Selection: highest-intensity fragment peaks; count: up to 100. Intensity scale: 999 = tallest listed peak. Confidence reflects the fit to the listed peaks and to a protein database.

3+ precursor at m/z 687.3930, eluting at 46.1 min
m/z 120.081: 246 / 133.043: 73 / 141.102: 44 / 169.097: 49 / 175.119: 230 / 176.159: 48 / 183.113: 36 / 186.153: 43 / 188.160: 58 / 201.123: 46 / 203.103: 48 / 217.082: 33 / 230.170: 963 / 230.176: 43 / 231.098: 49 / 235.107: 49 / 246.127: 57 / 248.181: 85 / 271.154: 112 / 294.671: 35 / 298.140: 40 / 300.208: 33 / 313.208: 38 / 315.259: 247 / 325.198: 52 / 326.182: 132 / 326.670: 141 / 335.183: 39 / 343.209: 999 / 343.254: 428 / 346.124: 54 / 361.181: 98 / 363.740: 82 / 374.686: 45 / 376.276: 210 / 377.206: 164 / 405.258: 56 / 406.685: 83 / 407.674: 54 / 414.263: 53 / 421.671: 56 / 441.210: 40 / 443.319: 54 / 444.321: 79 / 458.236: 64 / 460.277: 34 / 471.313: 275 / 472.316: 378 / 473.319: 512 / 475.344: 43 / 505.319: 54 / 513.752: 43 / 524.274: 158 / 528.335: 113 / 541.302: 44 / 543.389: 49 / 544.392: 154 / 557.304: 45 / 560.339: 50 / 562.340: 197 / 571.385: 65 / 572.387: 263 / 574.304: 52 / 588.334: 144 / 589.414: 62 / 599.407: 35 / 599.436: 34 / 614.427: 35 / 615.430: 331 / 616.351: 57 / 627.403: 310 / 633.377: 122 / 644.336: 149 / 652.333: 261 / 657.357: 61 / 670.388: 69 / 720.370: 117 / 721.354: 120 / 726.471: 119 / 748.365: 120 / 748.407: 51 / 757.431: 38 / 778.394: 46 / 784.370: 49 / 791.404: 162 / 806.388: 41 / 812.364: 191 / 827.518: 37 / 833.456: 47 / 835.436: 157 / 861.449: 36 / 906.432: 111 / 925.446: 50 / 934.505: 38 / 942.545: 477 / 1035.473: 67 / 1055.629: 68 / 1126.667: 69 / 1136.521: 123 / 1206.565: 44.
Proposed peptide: (tmt)-LQGVVTDLAVSDAGEK(tmt)
Chance of being right: 99%
Calculated mass: 2059.1567 Da
Explained intensity: 33%
Protein's organism: Rattus norvegicus
Peak identities:
y1+ 376.276
y2+ 505.319
y3+ 562.340
y4+ 633.377
y5+ 748.407
y6+ 835.436
y7+ 934.505
b1+ 343.254
b2+ 471.313
b3+ 528.335
b4+ 627.403
b5+ 726.471
b6+ 827.518
b7+ 942.545
b8+ 1055.629
b9+ 1126.667
y4-NH3+ 616.351
a1+ 315.259
a2+ 443.319
a4+ 599.407
tag ion 230.170

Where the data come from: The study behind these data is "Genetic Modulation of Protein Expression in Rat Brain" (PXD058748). Species of origin: Rattus norvegicus. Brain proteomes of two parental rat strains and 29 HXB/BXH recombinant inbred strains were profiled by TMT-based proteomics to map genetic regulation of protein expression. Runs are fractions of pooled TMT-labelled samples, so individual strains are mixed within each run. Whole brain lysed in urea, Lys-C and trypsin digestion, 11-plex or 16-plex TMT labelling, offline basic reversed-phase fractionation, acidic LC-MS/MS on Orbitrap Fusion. Sample details: material: whole brain. Enzyme used for proteolysis: trypsin. Instrument and fragmentation method: Orbitrap Fusion, HCD.